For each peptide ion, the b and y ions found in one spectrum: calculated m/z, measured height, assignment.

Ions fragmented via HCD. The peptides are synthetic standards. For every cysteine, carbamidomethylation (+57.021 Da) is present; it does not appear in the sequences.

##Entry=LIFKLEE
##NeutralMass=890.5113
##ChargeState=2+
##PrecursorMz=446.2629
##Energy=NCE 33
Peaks
148.060 : 15 <y1> | 227.175 : 22 <b2> | 277.103 : 5 <y2> | 389.721 : 2 <y6(2+)> | 390.187 : 19 <y3>
502.339 : 19 <b4> | 518.282 : 56 <y4> | 615.423 : 2 <b5> | 665.350 : 100 <y5> | 744.465 : 2 <b6>
778.435 : 12 <y6>
$$$$

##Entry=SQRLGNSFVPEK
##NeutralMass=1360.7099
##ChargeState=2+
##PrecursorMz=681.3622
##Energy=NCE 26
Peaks
147.113 : 10 <y1> | 276.155 : 2 <y2> | 372.199 : 3 <b3> | 373.208 : 99 <y3> | 445.728 : 1 <b8(2+)>
472.277 : 5 <y4> | 495.262 : 2 <b9(2+)> | 543.788 : 2 <b10(2+)> | 656.347 : 2 <b6> | 743.379 : 2 <b7>
890.448 : 12 <b8> | 989.516 : 100 <b9> | 990.525 : 37 <y9> | 1215.612 : 9 <b11>
$$$$

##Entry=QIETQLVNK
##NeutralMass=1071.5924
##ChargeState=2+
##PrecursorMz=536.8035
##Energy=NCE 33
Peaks
147.113 : 51 <y1> | 242.150 : 14 <b2> | 261.156 : 100 <y2> | 351.711 : 2 <y6(2+)> | 360.224 : 47 <y3>
371.193 : 4 <b3> | 472.240 : 21 <b4> | 473.308 : 44 <y4> | 600.299 : 2 <b5> | 601.367 : 21 <y5>
702.414 : 47 <y6> | 831.457 : 60 <y7> | 944.541 : 6 <y8>
$$$$

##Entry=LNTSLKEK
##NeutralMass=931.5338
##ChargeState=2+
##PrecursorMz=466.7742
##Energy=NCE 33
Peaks
147.113 : 100 <y1> | 228.134 : 58 <b2> | 276.155 : 34 <y2> | 329.182 : 7 <b3> | 404.250 : 44 <y3>
410.232 : 14 <y7(2+)> | 416.214 : 7 <b4> | 517.334 : 25 <y4> | 604.366 : 54 <y5> | 705.414 : 97 <y6>
786.436 : 6 <b7> | 819.457 : 76 <y7>
$$$$

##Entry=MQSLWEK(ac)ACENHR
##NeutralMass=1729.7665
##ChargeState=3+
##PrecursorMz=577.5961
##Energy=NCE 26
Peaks
175.119 : 2 <y1> | 260.106 : 18 <b2> | 312.178 : 2 <y2> | 347.138 : 4 <b3> | 358.151 : 1 <y5(2+)>
393.669 : 1 <y6(2+)> | 426.221 : 3 <y3> | 478.722 : 6 <y7(2+)> | 543.243 : 8 <y8(2+)> | 555.263 : 4 <y4>
636.283 : 32 <y9(2+)> | 692.825 : 15 <y10(2+)> | 715.294 : 10 <y5> | 736.341 : 100 <y11(2+)> | 775.344 : 1 <b6>
786.331 : 14 <y6> | 800.370 : 21 <y12(2+)> | 956.437 : 7 <y7> | 1085.479 : 6 <y8> | 1271.559 : 2 <y9>
$$$$

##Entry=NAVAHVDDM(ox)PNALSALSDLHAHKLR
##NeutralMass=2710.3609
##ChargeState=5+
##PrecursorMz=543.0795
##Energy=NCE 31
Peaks
175.119 : 14 <y1> | 186.087 : 13 <b2> | 285.156 : 7 <b3> | 288.203 : 7 <y2> | 381.230 : 8 <y6(2+)>
397.232 : 2 <y10(3+)> | 411.691 : 3 <b8(2+)> | 416.298 : 6 <y3> | 437.772 : 18 <y7(2+)> | 485.208 : 8 <b9(2+)>
493.252 : 3 <b5> | 495.286 : 8 <y8(2+)> | 533.735 : 11 <b10(2+)> | 538.802 : 51 <y9(2+)> | 553.357 : 12 <y4>
581.660 : 3 <y16(3+)> | 590.756 : 11 <b11(2+)> | 592.320 : 3 <b6> | 595.344 : 38 <y10(2+)> | 624.394 : 18 <y5>
626.275 : 27 <b12(2+)> | 630.862 : 30 <y11(2+)> | 674.378 : 100 <y12(2+)> | 707.347 : 2 <b7> | 730.920 : 24 <y13(2+)>
761.453 : 10 <y6> | 766.439 : 8 <y14(2+)> | 822.374 : 4 <b8> | 871.987 : 1 <y16(2+)> | 874.537 : 3 <y7>
969.409 : 13 <b9> | 989.564 : 3 <y8> | 1076.596 : 6 <y9>
$$$$

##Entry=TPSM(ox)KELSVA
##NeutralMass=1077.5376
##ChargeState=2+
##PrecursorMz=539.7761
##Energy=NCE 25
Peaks
189.123 : 40 <y2> | 199.108 : 24 <b2> | 276.155 : 12 <y3> | 402.202 : 8 <b7(2+)> | 440.726 : 16 <y8(2+)>
445.718 : 36 <b8(2+)> | 489.252 : 100 <y9(2+)> | 495.252 : 100 <b9(2+)> | 646.377 : 4 <y6> | 690.313 : 8 <b6>
793.412 : 8 <y7> | 880.444 : 20 <y8> | 890.429 : 44 <b8>
$$$$

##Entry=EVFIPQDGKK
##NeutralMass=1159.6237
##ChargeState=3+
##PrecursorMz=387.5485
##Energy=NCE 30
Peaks
147.113 : 15 <y1> | 166.618 : 1 <y3(2+)> | 229.118 : 5 <b2> | 275.208 : 2 <y2> | 332.229 : 12 <y3>
336.687 : 100 <y6(2+)> | 376.187 : 3 <b3> | 393.229 : 5 <y7(2+)> | 447.256 : 19 <y4> | 575.315 : 17 <y5>
672.367 : 74 <y6> | 785.452 : 1 <y7>
$$$$

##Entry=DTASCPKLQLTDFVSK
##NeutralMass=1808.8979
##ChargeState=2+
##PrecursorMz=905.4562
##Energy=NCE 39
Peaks
147.113 : 34 <y1> | 217.082 : 49 <b2> | 234.145 : 100 <y2> | 288.119 : 18 <b3> | 333.213 : 23 <y3>
375.151 : 20 <b4> | 480.282 : 17 <y4> | 501.240 : 2 <b9(2+)> | 535.182 : 5 <b5> | 557.782 : 2 <b10(2+)>
595.309 : 8 <y5> | 638.369 : 2 <y11(2+)> | 696.356 : 11 <y6> | 718.384 : 2 <y12(2+)> | 760.329 : 3 <b7>
809.440 : 8 <y7> | 873.413 : 16 <b8> | 937.499 : 5 <y8> | 1001.472 : 15 <b9> | 1050.583 : 7 <y9>
1114.556 : 6 <b10> | 1178.678 : 3 <y10> | 1275.731 : 7 <y11> | 1330.631 : 15 <b12>
$$$$

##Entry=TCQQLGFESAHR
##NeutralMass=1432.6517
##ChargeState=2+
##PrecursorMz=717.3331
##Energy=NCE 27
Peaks
175.119 : 20 <y1> | 262.086 : 29 <b2> | 312.178 : 8 <y2> | 390.144 : 5 <b3> | 470.247 : 15 <y4>
518.203 : 23 <b4> | 586.794 : 16 <y10(2+)> | 599.290 : 16 <y5> | 631.287 : 18 <b5> | 666.809 : 22 <y11(2+)>
746.358 : 10 <y6> | 803.379 : 100 <y7> | 916.464 : 59 <y8> | 1044.522 : 39 <y9> | 1172.581 : 38 <y10>
$$$$

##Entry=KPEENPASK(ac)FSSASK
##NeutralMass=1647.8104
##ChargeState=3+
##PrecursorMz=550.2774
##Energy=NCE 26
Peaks
147.113 : 3 <y1> | 226.155 : 2 <b2> | 234.145 : 4 <y2> | 299.645 : 4 <b5(2+)> | 305.182 : 3 <y3>
313.661 : 2 <y6(2+)> | 348.172 : 22 <b6(2+)> | 383.690 : 7 <b7(2+)> | 392.214 : 6 <y4> | 398.714 : 6 <y7(2+)>
427.206 : 3 <b8(2+)> | 442.230 : 12 <y8(2+)> | 479.246 : 23 <y5> | 484.240 : 2 <b4> | 512.259 : 4 <b9(2+)>
526.275 : 11 <y10(2+)> | 585.793 : 4 <b10(2+)> | 598.283 : 100 <b5> | 626.314 : 45 <y6> | 629.309 : 2 <b11(2+)>
751.860 : 5 <b14(2+)> | 766.373 : 16 <b7> | 796.420 : 17 <y7> | 853.405 : 5 <b8> | 883.452 : 89 <y8>
954.489 : 3 <y9> | 1023.511 : 6 <b9>
$$$$

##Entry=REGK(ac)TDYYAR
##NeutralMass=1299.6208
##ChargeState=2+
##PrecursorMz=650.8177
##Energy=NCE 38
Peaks
175.119 : 80 <y1> | 246.156 : 5 <y2> | 286.151 : 5 <b2> | 343.172 : 6 <b3> | 365.180 : 6 <b6(2+)>
409.219 : 5 <y3> | 572.283 : 100 <y4> | 614.326 : 7 <b5> | 687.310 : 7 <y5> | 729.353 : 95 <b6>
788.357 : 8 <y6> | 892.416 : 28 <b7> | 1015.484 : 19 <y8> | 1055.479 : 14 <b8> | 1126.516 : 10 <b9>
1144.527 : 17 <y9>
$$$$